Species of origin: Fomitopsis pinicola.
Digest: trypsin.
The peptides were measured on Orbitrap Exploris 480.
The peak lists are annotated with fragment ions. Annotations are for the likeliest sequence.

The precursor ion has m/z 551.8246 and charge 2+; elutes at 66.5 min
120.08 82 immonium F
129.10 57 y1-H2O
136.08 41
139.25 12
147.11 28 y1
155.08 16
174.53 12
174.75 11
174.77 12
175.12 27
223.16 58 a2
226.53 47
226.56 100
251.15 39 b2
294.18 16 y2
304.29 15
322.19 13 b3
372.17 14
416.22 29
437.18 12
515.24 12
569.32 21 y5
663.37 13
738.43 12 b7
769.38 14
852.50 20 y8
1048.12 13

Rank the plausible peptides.
HIAVLGFAFK
Match confidence: 0.99
Close rivals: none

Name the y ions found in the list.
y1, y2, y5 and y8.

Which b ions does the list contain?
b2, b3 and b7.

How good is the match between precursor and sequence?
Referenced to the computed m/z of 551.8240, the error is +1.0 ppm.